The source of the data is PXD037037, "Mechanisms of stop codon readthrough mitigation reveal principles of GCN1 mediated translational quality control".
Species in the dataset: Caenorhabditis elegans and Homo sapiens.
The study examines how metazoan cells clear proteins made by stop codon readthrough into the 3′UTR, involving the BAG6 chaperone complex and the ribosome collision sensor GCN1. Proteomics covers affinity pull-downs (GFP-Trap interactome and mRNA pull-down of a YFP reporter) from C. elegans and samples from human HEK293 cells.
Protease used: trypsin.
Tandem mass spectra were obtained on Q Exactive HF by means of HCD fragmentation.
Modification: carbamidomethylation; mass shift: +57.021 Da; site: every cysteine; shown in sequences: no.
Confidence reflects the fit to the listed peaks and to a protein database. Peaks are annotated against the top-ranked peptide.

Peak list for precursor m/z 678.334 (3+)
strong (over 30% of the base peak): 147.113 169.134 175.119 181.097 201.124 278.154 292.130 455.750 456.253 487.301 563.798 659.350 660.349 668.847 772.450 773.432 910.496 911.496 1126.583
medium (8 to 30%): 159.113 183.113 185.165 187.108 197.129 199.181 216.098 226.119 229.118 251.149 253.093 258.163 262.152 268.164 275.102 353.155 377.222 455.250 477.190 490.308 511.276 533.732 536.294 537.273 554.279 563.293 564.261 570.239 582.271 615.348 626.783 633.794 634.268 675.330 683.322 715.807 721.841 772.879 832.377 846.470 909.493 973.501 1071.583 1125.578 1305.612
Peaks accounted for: y1 147.113, b2-NH3 275.102, y2 278.154, b2 292.130, y3 377.222, y4 490.308, b11^2+ 634.268, b12^2+ 715.807, y12^2+ 721.841, y11 1305.612
Proposed peptide: YQVSIHDN(deam)GDHYLLVMK
Conf.: 85%
Molecular formula: C91H137N23O28S | Explained intensity: 17% | Backbone bonds with an ion: 9 of 16 | Residues whose order the peaks leave open: Y1-Q2, V3-I5, D7-H11